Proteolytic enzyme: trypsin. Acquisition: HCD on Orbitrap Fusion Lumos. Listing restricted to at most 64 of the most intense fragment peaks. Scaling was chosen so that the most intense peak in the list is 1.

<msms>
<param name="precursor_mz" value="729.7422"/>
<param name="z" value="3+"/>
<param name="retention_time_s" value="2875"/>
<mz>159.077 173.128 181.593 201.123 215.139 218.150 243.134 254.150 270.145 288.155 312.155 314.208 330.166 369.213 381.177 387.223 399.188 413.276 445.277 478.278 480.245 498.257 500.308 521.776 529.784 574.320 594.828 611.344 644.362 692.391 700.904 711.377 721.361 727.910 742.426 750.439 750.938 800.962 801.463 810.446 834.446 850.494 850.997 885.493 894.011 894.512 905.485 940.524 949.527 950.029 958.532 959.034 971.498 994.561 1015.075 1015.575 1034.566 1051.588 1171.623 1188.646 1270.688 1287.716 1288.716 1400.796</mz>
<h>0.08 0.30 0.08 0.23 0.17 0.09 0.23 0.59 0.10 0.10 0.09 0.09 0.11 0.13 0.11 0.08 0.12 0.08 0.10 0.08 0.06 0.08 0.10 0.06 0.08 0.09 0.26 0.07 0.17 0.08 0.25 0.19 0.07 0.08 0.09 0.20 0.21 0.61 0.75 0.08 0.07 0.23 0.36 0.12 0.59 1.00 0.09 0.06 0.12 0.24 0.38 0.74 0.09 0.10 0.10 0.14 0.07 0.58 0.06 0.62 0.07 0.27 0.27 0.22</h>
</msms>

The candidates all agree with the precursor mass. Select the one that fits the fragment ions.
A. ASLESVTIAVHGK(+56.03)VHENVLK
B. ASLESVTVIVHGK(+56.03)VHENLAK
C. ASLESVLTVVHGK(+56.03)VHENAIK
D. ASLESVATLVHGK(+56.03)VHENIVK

Best fit: B
Matched fragment ions of the b and y series: 7 for A, 20 for B, 16 for C and 6 for D.

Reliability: highly likely, 90%
Fragment assignments: 218.150 (y2), 445.277 (y4), 574.320 (y5), 711.377 (y6), 810.446 (y7), 994.561 (y8), 1051.588 (y9), 1188.646 (y10), 594.828 (y10++), 1287.716 (y11), 644.362 (y11++), 1400.796 (y12), 700.904 (y12++), 750.439 (y13++), 800.962 (y14++), 850.494 (y15++), 894.011 (y16++), 958.532 (y17++), 1015.075 (y18++), 159.077 (b2), 201.123 (y2-NH3), 314.208 (y3-NH3), 1034.566 (y9-NH3), 1171.623 (y10-NH3), 1270.688 (y11-NH3), 692.391 (y12-NH3++), 885.493 (y16-NH3++), 949.527 (y17-H2O++), 950.029 (y17-NH3++), 254.150 (b3-H2O), 215.139 (internal-LE-CO), 243.134 (internal-LE), 270.145 (internal-SVT-H2O), 288.155 (internal-SVT), 312.155 (internal-SLE-H2O), 330.166 (internal-SLE), 387.223 (internal-SVTV), 413.276 (internal-VTVI), 478.278 (internal-VHGK(+56.03)), 750.938 (y13++ M+1), 801.463 (y14++ M+1), 850.997 (y15++ M+1), 894.512 (y16++ M+1), 959.034 (y17++ M+1), 1015.575 (y18++ M+1), 1288.716 (y11 M+1)